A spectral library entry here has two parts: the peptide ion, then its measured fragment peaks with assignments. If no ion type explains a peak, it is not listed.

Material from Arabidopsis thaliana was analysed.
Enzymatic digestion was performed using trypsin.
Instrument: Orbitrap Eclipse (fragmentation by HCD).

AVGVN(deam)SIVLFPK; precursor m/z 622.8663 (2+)
86.096 20 Imm-L/I
120.081 30 Imm-F
129.102 45 y1-H2O
143.118 100 a2
147.112 8 y1
157.098 11 int VG
171.113 53 b2
228.135 52 b3
233.166 15 int LF-CO
244.166 37 y2
261.160 12 int LF
391.235 30 y3
415.217 11 int VN(deam)SI
504.320 14 y4
603.387 13 y5
716.465 10 y6
918.531 74 y8
1074.619 42 y10
Conf.: strong, 95%

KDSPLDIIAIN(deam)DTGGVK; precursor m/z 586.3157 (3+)
129.102 8 y1-H2O
328.666 10 b6²⁺
461.272 21 y5
541.296 10 b5
576.294 15 y6
656.322 60 b6
691.324 100 y7
769.408 81 b7
804.410 58 y8
875.444 47 y9
882.494 14 b8
953.528 21 b9
988.533 10 y10
Conf.: very strong, 99%

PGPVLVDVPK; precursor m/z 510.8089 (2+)
84.080 15 Imm-K-NH3
86.095 80 Imm-L/I
127.085 23 a2
129.101 20 y1-H2O
147.111 25 y1
155.080 53 b2
226.154 25 y2-H2O
244.164 100 y2
323.207 16 a4
328.186 17 int LVD
343.233 27 y3
351.202 22 b4
433.770 56 y8²⁺
458.261 17 y4
464.286 16 b5
557.330 23 y5
563.355 12 b6
670.413 58 y6
678.381 25 b7
769.482 23 y7
777.439 13 b8
866.538 22 y8
923.559 33 y9
Conf.: very strong, 99%

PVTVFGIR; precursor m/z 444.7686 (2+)
86.096 9 Imm-L/I
120.081 10 Imm-F
158.092 2 y1-NH3
169.133 88 a2
175.119 15 y1
197.128 25 b2
201.124 5 int VT
280.165 5 b3-H2O
298.176 12 b3
328.197 4 y3-NH3
345.224 7 y3
435.766 4 p-H2O²⁺
475.267 9 y4-NH3
492.292 20 y4
591.361 15 y5
692.407 100 y6
791.475 30 y7
Conf.: very strong, 99%